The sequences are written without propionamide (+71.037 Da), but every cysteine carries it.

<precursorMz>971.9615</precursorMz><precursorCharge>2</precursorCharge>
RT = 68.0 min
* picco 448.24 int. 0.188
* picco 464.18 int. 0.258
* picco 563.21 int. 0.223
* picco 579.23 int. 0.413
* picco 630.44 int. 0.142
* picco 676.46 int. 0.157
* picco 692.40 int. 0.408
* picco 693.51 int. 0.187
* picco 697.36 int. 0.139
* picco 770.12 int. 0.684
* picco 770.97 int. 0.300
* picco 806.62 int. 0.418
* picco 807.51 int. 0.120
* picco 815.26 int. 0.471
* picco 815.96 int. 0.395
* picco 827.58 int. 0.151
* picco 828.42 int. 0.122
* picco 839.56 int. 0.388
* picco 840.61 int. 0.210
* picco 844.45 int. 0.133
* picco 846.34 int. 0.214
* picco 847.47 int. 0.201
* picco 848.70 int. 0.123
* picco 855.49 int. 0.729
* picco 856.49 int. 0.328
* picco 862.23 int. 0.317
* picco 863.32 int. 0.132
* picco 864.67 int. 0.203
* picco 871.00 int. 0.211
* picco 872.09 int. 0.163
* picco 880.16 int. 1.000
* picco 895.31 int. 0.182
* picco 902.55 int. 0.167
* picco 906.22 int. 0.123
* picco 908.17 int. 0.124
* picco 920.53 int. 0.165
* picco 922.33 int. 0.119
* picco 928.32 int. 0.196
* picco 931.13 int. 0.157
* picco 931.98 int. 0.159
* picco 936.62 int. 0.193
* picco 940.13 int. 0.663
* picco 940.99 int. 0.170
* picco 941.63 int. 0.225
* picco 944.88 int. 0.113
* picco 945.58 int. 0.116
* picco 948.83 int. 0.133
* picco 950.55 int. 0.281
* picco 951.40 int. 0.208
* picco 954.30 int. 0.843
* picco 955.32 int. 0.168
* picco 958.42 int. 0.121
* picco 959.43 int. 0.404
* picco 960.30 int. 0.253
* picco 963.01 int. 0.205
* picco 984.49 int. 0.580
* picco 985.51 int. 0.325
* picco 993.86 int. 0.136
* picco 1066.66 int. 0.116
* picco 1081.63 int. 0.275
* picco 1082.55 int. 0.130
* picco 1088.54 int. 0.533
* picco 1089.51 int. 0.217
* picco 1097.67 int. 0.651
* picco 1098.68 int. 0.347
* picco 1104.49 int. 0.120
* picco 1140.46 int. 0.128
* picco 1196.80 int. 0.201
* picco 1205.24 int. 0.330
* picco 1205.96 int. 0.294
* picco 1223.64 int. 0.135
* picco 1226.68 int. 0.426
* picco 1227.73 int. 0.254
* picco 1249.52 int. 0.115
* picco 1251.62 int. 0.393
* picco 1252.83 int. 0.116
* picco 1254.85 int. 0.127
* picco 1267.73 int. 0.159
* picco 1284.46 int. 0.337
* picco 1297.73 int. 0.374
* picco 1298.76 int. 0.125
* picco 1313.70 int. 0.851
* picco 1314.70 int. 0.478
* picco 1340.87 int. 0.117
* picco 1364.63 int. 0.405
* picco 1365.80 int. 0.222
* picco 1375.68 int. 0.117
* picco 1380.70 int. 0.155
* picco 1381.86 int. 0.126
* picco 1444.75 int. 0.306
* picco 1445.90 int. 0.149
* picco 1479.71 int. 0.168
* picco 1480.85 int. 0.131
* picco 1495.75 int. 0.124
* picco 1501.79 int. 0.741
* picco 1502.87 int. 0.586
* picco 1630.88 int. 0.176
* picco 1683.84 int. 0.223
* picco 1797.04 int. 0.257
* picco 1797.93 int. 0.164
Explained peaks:
464.18 → y4
579.23 → y5
692.40 → y6
855.49 → y7
984.49 → y8
1097.67 → y9
1226.68 → y10
1313.70 → y11
1444.75 → y12
1501.79 → y13
880.16 → y15²⁺
936.62 → y16²⁺
630.44 → b6
846.34 → b8
959.43 → b9
1088.54 → b10
1251.62 → b11
1364.63 → b12
1479.71 → b13
1683.84 → b15
1223.64 → a11
963.01 → precursor-H2O²⁺
693.51 → y6 13C
856.49 → y7 13C
960.30 → b9 13C
985.51 → y8 13C
1089.51 → b10 13C
1098.68 → y9 13C
1227.73 → y10 13C
1314.70 → y11 13C
1365.80 → b12 13C
1445.90 → y12 13C
1480.85 → b13 13C
1502.87 → y13 13C
Candidate: AIEQGMSEIEYLDGM[Oxidation]IK, 99%
Monoisotopic mass: 1941.9064 Da
Matched intensity: 48%
Backbone bonds with an ion: 13 of 16
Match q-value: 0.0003
Protein match: Methionine--tRNA ligase (metG, Q181D9)
Location: 61-77
Protein's organism: Clostridioides difficile
Order taken from the database: E3-Q4, G14-M15, I16-K17

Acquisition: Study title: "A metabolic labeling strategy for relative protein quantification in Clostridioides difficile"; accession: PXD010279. The sample material stems from Clostridioides difficile 630. Recorded for this sample: strain: 630Δerm; material: cells; extract: cytosolic protein fraction; medium: brain heart infusion (BHI) complex medium; time: late exponential phase; internal standard: 15N-labelled cells grown on 15N-CDCM. The proteins underwent trypsin digestion. The fragmentation method was CID, and the measurements were made on LTQ Orbitrap Velos. Expect fragment mass errors of up to 0.5 m/z.